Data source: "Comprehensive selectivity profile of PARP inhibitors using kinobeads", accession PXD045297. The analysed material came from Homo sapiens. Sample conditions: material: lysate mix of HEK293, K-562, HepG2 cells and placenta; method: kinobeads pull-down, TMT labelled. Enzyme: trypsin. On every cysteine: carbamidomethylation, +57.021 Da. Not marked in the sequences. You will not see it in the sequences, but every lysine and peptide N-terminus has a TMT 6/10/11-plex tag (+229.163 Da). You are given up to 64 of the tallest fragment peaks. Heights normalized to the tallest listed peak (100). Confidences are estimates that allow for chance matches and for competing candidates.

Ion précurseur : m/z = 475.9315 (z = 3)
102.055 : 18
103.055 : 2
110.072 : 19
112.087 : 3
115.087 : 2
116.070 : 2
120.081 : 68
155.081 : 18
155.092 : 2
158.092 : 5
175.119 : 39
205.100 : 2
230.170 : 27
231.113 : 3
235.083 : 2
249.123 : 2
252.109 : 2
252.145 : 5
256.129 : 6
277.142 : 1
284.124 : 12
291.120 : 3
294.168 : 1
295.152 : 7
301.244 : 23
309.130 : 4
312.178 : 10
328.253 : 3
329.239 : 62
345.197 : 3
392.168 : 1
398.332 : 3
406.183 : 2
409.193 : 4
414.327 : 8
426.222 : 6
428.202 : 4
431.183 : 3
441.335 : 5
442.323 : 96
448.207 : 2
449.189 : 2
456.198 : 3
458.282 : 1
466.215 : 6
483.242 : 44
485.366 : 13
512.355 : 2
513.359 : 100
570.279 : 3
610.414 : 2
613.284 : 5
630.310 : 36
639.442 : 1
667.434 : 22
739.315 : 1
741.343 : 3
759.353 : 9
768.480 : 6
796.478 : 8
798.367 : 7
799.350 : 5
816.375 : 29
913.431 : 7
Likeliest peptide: VLAPGEFGNHR
Chance of being right: 99%
Formula: C61[13C]4H101N18[15N]O17
Monoisotopic mass: 1424.7727 Da
Error: -0.0 ppm
Bonds covered: 10 of 10
Protein: BMP-2-inducible protein kinase (BMP2K, Q9NSY1)
Position in protein: 398-408
Organism: Homo sapiens
Stretches of unproven order: none
Peak annotations:
ion	m/z
y1 +R	175.119
y2 +H	312.178
y3 +N	426.222
y4 +G	483.242
y5 +F	630.310
y6 +E	759.353
y7 +G	816.375
y8 +P	913.431
b1 +V	329.239
b2 +L	442.323
b3 +A	513.359
b4 +P	610.414
b5 +G	667.434
b6 +E	796.478
y1-NH3	158.092
y2-H2O	294.168
y2-NH3	295.152
y3-NH3	409.193
y3-NH3++	205.100
y4-NH3	466.215
y5-NH3	613.284
y6-H2O	741.343
y7-H2O	798.367
y7-NH3	799.350
a1	301.244
a2	414.327
a3	485.366
a5	639.442
a6	768.480
int PG	155.081
int NH	252.109
int PGE	284.124
int GNH	309.130
int FGNH	456.198
immonium E	102.055
immonium H	110.072
immonium R-NH3	112.087
immonium F	120.081
whole tag	230.170